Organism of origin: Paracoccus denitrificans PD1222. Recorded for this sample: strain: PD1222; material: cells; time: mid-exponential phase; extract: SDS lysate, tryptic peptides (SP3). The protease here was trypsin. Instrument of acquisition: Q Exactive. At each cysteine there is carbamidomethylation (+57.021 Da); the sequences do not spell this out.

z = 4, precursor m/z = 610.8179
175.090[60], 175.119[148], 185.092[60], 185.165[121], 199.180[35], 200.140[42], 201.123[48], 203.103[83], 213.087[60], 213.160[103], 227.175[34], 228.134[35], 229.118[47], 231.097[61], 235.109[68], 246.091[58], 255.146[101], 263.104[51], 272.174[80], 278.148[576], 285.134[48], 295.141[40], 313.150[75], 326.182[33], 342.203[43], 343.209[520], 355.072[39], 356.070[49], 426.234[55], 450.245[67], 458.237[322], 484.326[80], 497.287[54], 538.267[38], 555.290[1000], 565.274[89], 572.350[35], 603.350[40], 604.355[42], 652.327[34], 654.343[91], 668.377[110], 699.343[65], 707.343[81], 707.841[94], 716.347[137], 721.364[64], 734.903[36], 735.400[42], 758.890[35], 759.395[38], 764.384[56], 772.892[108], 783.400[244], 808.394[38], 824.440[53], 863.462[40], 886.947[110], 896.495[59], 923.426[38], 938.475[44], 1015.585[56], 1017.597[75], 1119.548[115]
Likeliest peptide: VIFHSDKEYPSQLLDLPDAPR
Confidence in the match: 0.99
Modified residues: none; Mass error: -0.4 ppm; Matched intensity: 77%; Bond coverage: 14 of 20; Source protein: SMF family protein (Pden_3129, A1B6R6); Taxon: Paracoccus denitrificans; Order not fixed by the main ion series: V1-I2, F3-H4, S5-D6, K7-Y9, P10-S11
Fragment matches:
y5	555.290
y5 2+	278.148
y3	343.209
y4	458.237
y7	783.400
y1	175.119
b12 2+	716.347
a2	185.165
b9	1119.548
y6	668.377
b15 2+	886.947
b13 2+	772.892
b2	213.160
y2-NH3	255.146
b12-NH3 2+	707.841
PSQLLD internal	654.343
b12-H2O 2+	707.343
y2	272.174
PSQ internal	313.150
b6	699.343
PS internal	185.092
PD internal	213.087
b13-NH3 2+	764.384
PSQL internal	426.234
b4	497.287
FH internal	285.134
LD-CO internal	201.123
LD internal	229.118
b8-H2O	938.475
LLD internal	342.203
PSQ-H2O internal	295.141
y5-NH3	538.267
LL-CO internal	199.180
LL internal	227.175
b11 2+	652.327
y3-NH3	326.182